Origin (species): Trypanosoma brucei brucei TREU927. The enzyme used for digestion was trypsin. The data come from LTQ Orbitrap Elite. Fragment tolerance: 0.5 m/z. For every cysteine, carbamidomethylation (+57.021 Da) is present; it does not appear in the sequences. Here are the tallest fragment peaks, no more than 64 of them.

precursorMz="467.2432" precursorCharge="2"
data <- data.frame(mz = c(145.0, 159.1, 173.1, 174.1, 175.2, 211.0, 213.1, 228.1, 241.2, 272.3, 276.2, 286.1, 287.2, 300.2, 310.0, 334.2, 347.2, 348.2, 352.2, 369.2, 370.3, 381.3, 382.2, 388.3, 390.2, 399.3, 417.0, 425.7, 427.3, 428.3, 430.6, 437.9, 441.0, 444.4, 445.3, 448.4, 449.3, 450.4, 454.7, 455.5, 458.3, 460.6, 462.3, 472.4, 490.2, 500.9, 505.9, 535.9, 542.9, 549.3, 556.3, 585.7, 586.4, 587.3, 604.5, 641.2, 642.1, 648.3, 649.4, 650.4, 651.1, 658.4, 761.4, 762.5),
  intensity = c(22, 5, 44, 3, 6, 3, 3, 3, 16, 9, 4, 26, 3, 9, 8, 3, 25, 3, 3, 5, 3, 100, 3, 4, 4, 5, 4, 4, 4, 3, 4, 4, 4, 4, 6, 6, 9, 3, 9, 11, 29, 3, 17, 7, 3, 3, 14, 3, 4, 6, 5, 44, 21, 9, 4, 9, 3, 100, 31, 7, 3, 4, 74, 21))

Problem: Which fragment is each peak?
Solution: 145.0 is a2 | 159.1 is imm. W | 173.1 is b2 | 175.2 is y1 | 276.2 is y2 | 286.1 is b3 | 347.2 is y3 | 381.3 is y6++ | 445.3 is y4-NH3 | 458.3 is prec-H2O++ | 462.3 is y4 | 472.4 is b4 | 587.3 is b5 | 648.3 is y5 | 649.4 is y5 iso1 | 658.4 is b6 | 761.4 is y6 | 762.5 is y6 iso1

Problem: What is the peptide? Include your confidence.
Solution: TALWDATR
Chance of being right: 0.99